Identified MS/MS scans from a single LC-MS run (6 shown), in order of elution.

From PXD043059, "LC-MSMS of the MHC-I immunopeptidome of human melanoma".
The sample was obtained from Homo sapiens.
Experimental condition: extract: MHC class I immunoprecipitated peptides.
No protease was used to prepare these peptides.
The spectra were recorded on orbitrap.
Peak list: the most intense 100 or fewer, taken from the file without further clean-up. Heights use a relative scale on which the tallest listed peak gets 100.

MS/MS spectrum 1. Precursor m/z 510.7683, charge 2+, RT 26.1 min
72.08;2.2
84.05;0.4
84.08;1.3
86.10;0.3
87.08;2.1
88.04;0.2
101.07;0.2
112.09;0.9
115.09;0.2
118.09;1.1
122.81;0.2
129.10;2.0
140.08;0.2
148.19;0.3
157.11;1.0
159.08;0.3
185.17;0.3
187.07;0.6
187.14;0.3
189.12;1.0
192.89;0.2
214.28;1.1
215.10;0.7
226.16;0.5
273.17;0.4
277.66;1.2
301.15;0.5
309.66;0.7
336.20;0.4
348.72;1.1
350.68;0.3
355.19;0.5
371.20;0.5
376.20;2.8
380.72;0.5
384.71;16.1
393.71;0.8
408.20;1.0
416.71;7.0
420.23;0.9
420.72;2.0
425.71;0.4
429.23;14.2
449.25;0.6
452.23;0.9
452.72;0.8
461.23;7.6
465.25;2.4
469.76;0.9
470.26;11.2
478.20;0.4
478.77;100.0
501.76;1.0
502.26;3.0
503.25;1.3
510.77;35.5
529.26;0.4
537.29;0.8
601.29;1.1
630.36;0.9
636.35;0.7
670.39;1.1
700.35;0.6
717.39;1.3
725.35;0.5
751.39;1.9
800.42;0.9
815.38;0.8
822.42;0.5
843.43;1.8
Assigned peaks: 118.09 = y(1) +V | 189.12 = y(2) +A | 630.36 = y(6) | 309.66 = b(5)^2 | 717.39 = b(6) +V | 416.71 = b(7)^2 +D | 452.23 = b(8)^2 +A | 800.42 = y(8)-CH4SO | 601.29 = b(5)-NH3 | 301.15 = b(5)-NH3^2 | 700.35 = b(6)-NH3 | 350.68 = b(6)-NH3^2 | 815.38 = b(7)-NH3 | 408.20 = b(7)-NH3^2 | 478.77 = prec-CH4SO^2 | 501.76 = prec-H2O^2 | 502.26 = prec-NH3^2 | 510.77 = prec^2 | 72.08 = immonium V | 88.04 = immonium D | 112.09 = immonium R-NH3
Top hit: RM(+15.99)SARVDAV (prob. 0.90)

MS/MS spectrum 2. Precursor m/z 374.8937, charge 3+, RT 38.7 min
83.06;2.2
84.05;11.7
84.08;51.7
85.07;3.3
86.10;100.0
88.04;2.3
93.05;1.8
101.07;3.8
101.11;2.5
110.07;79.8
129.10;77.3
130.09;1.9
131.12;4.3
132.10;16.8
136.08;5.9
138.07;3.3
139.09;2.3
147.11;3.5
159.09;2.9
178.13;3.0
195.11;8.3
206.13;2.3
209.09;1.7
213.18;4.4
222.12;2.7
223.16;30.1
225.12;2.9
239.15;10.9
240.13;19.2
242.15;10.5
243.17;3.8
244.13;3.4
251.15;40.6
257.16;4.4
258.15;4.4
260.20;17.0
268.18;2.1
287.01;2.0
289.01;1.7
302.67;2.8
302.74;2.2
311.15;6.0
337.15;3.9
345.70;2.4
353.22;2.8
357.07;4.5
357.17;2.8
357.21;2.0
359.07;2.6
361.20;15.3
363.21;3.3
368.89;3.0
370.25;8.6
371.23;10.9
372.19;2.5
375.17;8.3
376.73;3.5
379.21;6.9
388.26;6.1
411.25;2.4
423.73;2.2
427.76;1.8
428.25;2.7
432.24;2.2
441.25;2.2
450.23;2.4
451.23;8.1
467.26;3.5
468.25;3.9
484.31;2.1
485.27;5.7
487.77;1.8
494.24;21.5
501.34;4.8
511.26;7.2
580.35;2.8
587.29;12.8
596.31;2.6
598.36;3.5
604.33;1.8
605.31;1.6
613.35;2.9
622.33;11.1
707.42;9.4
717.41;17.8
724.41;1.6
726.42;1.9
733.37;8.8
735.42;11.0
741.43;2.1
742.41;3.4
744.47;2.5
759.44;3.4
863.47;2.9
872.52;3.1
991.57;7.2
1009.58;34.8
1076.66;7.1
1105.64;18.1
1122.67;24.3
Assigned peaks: 132.10 = y(1) +L | 260.20 = y(2) +K | 388.26 = y(3) +Q | 501.34 = y(4) +I | 744.47 = y(6) +DK | 872.52 = y(7) +Q | 251.15 = b(2) +HL | 379.21 = b(3) +Q | 494.24 = b(4) +D | 622.33 = b(5) +K | 735.42 = b(6) +I | 863.47 = b(7) +Q | 432.24 = b(7)^2 | 991.57 = b(8) +K | 243.17 = y(2)-NH3 | 370.25 = y(3)-H2O | 371.23 = y(3)-NH3 | 484.31 = y(4)-NH3 | 427.76 = y(7)-H2O^2 | 428.25 = y(7)-NH3^2 | 361.20 = b(3)-H2O | 604.33 = b(5)-H2O | 605.31 = b(5)-NH3 | 302.67 = b(5)-H2O^2 | 717.41 = b(6)-H2O | 423.73 = b(7)-NH3^2 | 487.77 = b(8)-NH3^2 | 223.16 = a(2) | 707.42 = a(6) | 368.89 = prec-H2O^3 | 1122.67 = prec | 242.15 = int LQ | 244.13 = int DK | 257.16 = int QK | 357.21 = int DKI | 372.19 = int QDK | 485.27 = int LQDK | 84.05 = immonium Q-NH3 | 84.08 = immonium K-NH3 | 86.10 = immonium L/I | 88.04 = immonium D | 101.07 = immonium Q | 101.11 = immonium K | 110.07 = immonium H
Top hit: HLQDKIQKL (prob. 0.99)

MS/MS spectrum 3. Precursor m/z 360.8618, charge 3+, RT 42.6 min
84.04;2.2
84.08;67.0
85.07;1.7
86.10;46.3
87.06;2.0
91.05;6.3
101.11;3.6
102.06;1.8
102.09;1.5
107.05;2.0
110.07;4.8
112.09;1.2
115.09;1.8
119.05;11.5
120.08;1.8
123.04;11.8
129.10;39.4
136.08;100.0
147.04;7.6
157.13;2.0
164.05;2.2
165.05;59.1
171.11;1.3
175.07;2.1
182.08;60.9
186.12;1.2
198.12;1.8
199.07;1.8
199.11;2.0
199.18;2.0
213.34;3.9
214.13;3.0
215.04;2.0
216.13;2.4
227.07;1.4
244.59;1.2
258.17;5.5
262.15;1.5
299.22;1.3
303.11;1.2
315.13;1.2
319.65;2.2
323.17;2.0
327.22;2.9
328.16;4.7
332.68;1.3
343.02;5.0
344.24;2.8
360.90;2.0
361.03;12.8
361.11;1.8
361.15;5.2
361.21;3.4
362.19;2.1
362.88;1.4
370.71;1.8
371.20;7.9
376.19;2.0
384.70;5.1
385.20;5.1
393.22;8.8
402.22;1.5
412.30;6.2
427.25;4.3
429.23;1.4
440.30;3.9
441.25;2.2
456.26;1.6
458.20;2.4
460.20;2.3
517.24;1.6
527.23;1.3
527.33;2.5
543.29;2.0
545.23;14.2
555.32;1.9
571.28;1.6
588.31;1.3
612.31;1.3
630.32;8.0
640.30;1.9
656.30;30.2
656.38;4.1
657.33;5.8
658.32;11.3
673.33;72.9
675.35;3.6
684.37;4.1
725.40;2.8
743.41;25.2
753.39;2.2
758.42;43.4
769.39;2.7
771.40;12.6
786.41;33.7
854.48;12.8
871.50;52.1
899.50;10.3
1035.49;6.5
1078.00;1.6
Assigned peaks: 182.08 = y(1) +Y | 216.13 = b(2) +KS | 460.20 = b(4) +ED | 673.33 = b(6) +GR | 786.41 = b(7) +L | 899.50 = b(8) +I | 198.12 = b(2)-H2O | 199.11 = b(2)-NH3 | 656.30 = b(6)-NH3 | 328.16 = b(6)-H2O^2 | 769.39 = b(7)-NH3 | 384.70 = b(7)-H2O^2 | 385.20 = b(7)-NH3^2 | 441.25 = b(8)-H2O^2 | 101.11 = a(1) | 758.42 = a(7) | 871.50 = a(8) | 214.13 = int GR | 327.22 = int GRL | 440.30 = int GRLI | 458.20 = int EDGR | 84.04 = immonium E-H2O | 84.08 = immonium K-NH3 | 86.10 = immonium L/I | 102.06 = immonium E | 112.09 = immonium R-NH3 | 136.08 = immonium Y
Top hit: KSEDGRLIY (prob. 0.99)

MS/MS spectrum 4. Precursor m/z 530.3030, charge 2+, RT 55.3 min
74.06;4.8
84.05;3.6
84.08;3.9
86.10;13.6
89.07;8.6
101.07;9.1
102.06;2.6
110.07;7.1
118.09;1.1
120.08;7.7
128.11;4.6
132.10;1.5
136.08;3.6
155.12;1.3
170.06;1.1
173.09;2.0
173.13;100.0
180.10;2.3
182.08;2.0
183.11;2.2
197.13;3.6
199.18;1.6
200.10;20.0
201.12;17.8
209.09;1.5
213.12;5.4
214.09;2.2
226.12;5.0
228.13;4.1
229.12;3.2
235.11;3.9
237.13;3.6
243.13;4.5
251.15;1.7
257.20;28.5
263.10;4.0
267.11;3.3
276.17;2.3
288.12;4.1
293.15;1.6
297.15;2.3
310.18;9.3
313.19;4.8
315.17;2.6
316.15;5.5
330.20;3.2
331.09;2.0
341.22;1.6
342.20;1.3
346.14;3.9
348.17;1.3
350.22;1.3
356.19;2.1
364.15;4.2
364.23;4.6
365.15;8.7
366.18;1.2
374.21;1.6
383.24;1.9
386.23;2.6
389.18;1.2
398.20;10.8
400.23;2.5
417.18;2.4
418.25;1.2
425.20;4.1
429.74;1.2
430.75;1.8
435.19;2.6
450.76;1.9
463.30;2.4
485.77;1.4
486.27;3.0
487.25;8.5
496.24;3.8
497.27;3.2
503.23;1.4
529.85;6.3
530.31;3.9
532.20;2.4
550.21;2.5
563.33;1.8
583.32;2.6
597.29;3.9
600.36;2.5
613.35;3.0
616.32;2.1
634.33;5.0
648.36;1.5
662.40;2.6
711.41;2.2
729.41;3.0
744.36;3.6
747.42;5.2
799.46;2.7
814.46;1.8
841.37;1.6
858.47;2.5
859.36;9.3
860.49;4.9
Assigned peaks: 132.10 = y(1) +I | 398.20 = y(3) +HE | 497.27 = y(4) +V | 634.33 = y(5) +H | 747.42 = y(6) +L | 374.21 = y(6)^2 | 860.49 = y(7) +L | 430.75 = y(7)^2 | 200.10 = b(2) +AQ | 313.19 = b(3) +L | 563.33 = b(5) +LH | 662.40 = b(6) +V | 799.46 = b(7) +H | 400.23 = b(7)^2 | 243.13 = y(2)-H2O | 616.32 = y(5)-H2O | 729.41 = y(6)-H2O | 485.77 = y(8)-H2O^2 | 486.27 = y(8)-NH3^2 | 350.22 = int LHV | 364.23 = int LLH | 366.18 = int VHE | 463.30 = int LLHV | 84.05 = immonium E-H2O | 86.10 = immonium L/I | 101.07 = immonium Q | 102.06 = immonium E | 110.07 = immonium H
Top hit: AQLLHVHEI (prob. 0.99)
Likely also present: TVDFTADKY (2+), giving 182.08 = y(1) | 201.12 = b(2) | 310.18 = y(2) | 316.15 = b(3) | 425.20 = y(3) | 496.24 = y(4) | 597.29 = y(5) | 744.36 = y(6)

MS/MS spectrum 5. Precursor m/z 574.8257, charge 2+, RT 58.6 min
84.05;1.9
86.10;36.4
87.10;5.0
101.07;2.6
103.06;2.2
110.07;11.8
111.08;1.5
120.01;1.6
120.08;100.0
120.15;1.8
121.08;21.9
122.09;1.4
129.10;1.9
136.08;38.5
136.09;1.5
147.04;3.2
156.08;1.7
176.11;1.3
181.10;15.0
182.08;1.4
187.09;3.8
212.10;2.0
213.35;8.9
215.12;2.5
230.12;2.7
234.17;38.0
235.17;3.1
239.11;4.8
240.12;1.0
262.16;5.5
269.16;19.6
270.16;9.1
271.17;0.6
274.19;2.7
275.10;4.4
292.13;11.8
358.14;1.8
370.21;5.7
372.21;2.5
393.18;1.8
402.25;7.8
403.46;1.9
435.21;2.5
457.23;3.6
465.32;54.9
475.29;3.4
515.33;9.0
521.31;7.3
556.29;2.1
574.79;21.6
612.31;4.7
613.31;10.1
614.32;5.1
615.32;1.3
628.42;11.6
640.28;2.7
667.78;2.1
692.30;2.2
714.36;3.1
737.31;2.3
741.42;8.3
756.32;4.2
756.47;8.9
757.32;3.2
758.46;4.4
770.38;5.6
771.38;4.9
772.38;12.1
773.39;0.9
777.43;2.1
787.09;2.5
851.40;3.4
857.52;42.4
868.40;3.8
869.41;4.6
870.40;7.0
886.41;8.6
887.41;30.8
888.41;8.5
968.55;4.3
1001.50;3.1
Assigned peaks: 274.19 = y(2) +RV | 402.25 = y(3) +Q | 515.33 = y(4) +I | 628.42 = y(5) +L | 756.47 = y(6) +Q | 857.52 = y(7) +T | 292.13 = b(2) +YQ | 393.18 = b(3) +T | 968.55 = y(8)-NH3 | 275.10 = b(2)-NH3 | 84.05 = immonium Q-NH3 | 86.10 = immonium L/I | 101.07 = immonium Q | 136.08 = immonium Y | 87.10 = immonium L/I+i
Top hit: YQTQLIQRV (prob. 0.99)

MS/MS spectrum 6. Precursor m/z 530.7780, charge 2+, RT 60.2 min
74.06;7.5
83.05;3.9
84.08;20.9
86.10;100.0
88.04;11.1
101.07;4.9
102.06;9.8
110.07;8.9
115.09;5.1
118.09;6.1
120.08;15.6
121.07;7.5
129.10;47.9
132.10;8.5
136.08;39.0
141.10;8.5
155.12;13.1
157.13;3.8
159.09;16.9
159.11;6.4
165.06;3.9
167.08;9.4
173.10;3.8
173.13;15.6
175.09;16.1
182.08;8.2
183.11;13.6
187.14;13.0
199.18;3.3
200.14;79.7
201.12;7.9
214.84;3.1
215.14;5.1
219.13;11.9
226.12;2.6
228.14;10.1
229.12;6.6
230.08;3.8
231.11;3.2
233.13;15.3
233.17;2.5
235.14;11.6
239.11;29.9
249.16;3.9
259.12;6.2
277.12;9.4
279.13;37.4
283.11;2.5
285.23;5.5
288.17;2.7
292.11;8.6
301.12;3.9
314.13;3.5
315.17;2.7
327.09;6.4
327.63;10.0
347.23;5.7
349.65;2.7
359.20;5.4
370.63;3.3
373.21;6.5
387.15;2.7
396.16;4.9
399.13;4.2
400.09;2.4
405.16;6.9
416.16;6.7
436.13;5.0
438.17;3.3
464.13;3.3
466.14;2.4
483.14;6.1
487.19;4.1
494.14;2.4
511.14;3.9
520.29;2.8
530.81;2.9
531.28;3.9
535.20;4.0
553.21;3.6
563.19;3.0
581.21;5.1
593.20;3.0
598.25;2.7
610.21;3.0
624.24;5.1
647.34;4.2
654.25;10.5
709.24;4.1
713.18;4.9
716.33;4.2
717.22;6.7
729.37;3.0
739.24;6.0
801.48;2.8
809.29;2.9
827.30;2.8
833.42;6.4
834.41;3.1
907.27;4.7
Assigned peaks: 118.09 = y(1) +V | 219.13 = y(2) +T | 347.23 = y(3) +K | 647.34 = y(6) +NDA | 833.42 = y(7) +W | 228.14 = b(2) +NI | 201.12 = y(2)-H2O | 315.17 = y(6)-H2O^2 | 200.14 = a(2) | 416.16 = int WND | 487.19 = int WNDA | 74.06 = immonium T | 84.08 = immonium K-NH3 | 86.10 = immonium L/I | 88.04 = immonium D | 159.09 = immonium W
Top hit: NIWNDAKTV (prob. 0.95)